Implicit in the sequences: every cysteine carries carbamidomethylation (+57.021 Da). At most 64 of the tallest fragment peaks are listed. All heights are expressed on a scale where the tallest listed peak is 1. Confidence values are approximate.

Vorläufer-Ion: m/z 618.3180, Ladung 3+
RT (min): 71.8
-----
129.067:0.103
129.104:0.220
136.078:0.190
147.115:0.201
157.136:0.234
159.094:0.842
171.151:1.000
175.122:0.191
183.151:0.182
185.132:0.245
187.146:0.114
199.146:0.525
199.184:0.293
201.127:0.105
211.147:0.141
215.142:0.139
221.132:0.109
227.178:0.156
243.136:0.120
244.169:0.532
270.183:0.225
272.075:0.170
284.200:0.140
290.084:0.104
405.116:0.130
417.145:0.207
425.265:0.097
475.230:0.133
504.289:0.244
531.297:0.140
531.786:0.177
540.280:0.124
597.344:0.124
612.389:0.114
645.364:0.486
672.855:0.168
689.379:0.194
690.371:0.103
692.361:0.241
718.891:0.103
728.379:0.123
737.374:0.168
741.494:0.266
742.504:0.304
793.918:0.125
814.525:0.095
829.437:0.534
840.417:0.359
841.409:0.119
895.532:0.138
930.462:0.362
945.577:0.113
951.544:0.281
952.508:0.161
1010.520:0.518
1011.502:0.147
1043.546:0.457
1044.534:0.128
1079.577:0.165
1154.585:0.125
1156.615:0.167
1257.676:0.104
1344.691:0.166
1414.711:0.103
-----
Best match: DDWFPLQGGQGQVHLR
How sure: weak, 55%
Peak annotations: 175.122 -> y1; 425.265 -> y3; 1079.577 -> y10; 645.364 -> y12++; 718.891 -> y13++; 417.145 -> b3; 531.786 -> y10-NH3++; 159.094 -> imm. W

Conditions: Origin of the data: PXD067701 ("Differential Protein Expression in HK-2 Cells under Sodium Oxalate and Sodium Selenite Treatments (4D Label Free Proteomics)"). The sample was taken from Homo sapiens. The sample: strain: HK-2; material: cells; treatment: sodium oxalate. The protease used was trypsin. Mass spectrometer: Q Exactive. Fragmentation method: HCD.